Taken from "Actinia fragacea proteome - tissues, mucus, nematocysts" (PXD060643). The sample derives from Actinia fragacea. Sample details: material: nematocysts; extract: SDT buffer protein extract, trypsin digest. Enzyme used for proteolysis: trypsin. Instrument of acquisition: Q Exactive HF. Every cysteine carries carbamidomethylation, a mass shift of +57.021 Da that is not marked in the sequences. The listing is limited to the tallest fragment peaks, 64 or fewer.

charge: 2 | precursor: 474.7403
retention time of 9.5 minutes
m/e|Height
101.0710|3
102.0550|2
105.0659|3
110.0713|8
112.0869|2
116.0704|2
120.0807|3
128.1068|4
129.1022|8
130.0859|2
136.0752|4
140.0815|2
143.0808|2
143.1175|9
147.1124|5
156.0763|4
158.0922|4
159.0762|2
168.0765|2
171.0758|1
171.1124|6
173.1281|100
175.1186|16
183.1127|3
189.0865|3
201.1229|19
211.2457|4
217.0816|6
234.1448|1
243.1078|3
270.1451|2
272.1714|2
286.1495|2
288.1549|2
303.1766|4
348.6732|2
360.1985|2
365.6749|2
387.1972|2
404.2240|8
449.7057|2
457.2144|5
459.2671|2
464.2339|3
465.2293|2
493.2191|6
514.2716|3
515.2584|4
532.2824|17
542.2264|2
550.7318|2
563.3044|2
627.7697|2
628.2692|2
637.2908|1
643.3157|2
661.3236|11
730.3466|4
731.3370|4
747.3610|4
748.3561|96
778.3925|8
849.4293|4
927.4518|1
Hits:
1. SISEQTGAR (confidence 0.99)
Elemental formula: C37H65N13O16
Explained intensity: 72%
Backbone bonds with an ion: 6 of 8
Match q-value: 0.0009
Protein: RNA-binding protein Nova-1-like isoform X1 (LOC116301726, A0A6P8IIV0)
Position in protein: 166-174
Neutral mass: 947.466 Da
Order taken from the database: S1-I2, G7-A8
Peaks accounted for:
175.1186 y1 +R
303.1766 y3 +GA
404.2240 y4 +T
532.2824 y5 +Q
661.3236 y6 +E
748.3561 y7 +S
201.1229 b2 +SI
288.1549 b3 +S
158.0922 y1-NH3
286.1495 y3-NH3
387.1972 y4-NH3
514.2716 y5-H2O
515.2584 y5-NH3
643.3157 y6-H2O
730.3466 y7-H2O
731.3370 y7-NH3
365.6749 y7-H2O++
183.1127 b2-H2O
270.1451 b3-H2O
173.1281 a2
159.0762 int(TG)
189.0865 int(SE-CO)
217.0816 int(SE)
101.0710 Q immonium
102.0550 E immonium
112.0869 R-NH3 immonium